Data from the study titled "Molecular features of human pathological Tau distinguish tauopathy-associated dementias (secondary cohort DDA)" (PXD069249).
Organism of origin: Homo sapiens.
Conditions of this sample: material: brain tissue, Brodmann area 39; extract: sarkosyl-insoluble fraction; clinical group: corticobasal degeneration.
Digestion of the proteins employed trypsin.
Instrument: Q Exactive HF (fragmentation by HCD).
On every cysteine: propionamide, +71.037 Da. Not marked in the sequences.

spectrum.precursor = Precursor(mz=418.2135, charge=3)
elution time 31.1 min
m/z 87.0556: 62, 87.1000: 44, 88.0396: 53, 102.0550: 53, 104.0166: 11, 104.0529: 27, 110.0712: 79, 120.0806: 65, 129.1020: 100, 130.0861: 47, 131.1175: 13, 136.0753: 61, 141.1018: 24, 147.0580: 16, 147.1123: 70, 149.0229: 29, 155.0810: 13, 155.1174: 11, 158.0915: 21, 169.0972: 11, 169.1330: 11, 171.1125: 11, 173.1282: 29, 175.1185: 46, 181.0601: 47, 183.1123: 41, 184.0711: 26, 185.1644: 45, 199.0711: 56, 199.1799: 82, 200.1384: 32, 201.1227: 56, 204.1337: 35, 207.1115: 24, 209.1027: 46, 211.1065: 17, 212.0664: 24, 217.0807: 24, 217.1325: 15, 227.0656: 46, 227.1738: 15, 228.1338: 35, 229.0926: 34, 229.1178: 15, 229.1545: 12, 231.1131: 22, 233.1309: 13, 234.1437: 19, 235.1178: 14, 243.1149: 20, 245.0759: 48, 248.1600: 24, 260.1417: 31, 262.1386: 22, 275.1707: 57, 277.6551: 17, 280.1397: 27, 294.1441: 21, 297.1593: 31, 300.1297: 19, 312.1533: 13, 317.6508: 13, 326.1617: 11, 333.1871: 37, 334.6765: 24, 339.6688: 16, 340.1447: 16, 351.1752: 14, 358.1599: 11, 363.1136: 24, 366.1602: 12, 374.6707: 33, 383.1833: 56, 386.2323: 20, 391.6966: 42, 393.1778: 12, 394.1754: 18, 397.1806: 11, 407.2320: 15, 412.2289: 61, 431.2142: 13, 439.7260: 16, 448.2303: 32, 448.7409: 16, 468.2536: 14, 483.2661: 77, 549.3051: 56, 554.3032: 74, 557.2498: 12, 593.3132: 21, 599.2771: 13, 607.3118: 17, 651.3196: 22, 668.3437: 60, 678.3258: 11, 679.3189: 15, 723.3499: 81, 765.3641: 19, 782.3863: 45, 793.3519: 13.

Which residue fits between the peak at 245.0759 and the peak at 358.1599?
The gap comes to 113.0840. The residue that fits is leucine or isoleucine (L/I), residue mass 113.0841.

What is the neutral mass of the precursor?
Evaluating 3 × (m/z − 1.00728) gives 1251.619 Da.

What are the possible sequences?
{"EDLLNNAAHAGK": "99%"}

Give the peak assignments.
* 129.1020 = y1-18
* 110.0712 = imm. H
* 483.2661 = y5
* 554.3032 = y6
* 147.1123 = y1
* 87.0556 = imm. N
* 412.2289 = y4
* 668.3437 = y7
* 275.1707 = y3
* 383.1833 = y8-17^2
* 102.0550 = a1
* 88.0396 = imm. D
* 245.0759 = b2
* 130.0861 = y1-17
* 227.0656 = b2-18
* 782.3863 = y8
* 391.6966 = y8^2
* 204.1337 = y2
* 280.1397 = int. AAH
* 334.6765 = y7^2
* 217.0807 = a2
* 651.3196 = y7-17
* 300.1297 = int. NNA
* 765.3641 = y8-17
* 277.6551 = y6^2
* 439.7260 = y9-17^2
* 351.1752 = int. AAHA
* 358.1599 = b3
* 326.1617 = y7-17^2

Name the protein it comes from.
4-aminobutyrate aminotransferase, mitochondrial (ABAT, P80404), residues 402 to 413.